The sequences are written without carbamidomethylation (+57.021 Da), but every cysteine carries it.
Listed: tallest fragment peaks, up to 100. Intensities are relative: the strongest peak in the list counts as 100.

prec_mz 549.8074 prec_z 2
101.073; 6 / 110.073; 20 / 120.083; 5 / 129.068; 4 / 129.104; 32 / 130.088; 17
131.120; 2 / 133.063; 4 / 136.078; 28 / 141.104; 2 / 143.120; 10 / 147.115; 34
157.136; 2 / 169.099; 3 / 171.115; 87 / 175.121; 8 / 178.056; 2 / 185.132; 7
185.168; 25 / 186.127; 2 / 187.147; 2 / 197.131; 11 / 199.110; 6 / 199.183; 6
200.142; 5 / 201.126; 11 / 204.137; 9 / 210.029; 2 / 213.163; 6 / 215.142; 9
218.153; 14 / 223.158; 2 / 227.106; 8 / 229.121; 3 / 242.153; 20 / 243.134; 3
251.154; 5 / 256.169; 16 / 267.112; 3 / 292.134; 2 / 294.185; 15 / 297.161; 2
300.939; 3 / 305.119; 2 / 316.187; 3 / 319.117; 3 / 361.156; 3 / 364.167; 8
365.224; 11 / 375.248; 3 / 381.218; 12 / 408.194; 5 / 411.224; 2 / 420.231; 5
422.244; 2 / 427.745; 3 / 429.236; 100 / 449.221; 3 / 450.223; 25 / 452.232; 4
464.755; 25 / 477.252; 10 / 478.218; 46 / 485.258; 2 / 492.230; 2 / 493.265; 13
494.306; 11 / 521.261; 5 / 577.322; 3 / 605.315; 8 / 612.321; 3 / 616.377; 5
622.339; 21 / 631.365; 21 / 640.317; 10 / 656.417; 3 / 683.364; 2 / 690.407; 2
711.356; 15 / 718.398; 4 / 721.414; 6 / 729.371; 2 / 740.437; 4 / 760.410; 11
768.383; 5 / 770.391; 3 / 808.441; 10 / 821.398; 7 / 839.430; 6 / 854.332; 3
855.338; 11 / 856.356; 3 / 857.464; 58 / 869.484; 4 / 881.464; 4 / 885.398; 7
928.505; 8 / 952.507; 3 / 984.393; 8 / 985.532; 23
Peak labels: 101.07: int. GA-CO | 110.07: H immonium | 129.07: int. GA | 129.10: y1-H2O | 130.09: y1-NH3 | 136.08: Y immonium | 141.10: int. AP-CO | 143.12: a2 | 147.12: y1 | 169.10: int. AP | 171.12: b2 | 199.11: int. PE-CO | 200.14: y2-H2O | 201.13: y2-NH3 | 218.15: y2 | 223.16: int. HL-CO | 227.11: int. PE | 242.15: b3 | 251.15: int. HL | 267.11: int. EH | 316.19: y5^2 | 364.17: int. PEH | 381.22: y3 | 420.23: y7-H2O^2 | 429.24: y7^2 | 464.76: y8^2 | 477.25: int. PEHL | 485.26: int. HLYA | 493.27: y9^2 | 494.31: y4 | 577.32: a6 | 605.32: b6 | 631.37: y5 | 640.32: int. PEHLY | 690.41: a7 | 711.36: int. PEHLYA | 718.40: b7 | 760.41: y6 | 857.46: y7 | 881.46: b8 | 928.51: y8 | 952.51: b9 | 985.53: y9
Top candidate: LGAPEHLYAK (0.99)
Molecular formula: C51H79N13O14; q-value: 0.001; Neutral mass: 1097.600 Da; Termini: one end was not made by the enzyme

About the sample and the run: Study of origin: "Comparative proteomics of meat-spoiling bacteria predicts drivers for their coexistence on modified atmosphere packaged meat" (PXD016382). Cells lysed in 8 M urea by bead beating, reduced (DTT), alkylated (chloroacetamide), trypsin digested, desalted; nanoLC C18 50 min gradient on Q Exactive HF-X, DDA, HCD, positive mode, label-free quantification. Recorded for this sample: material: bacterial cells; medium: meat simulation medium; time: exponential growth phase. Peptides were produced with trypsin as the protease. Instrument: Q Exactive HF-X, HCD.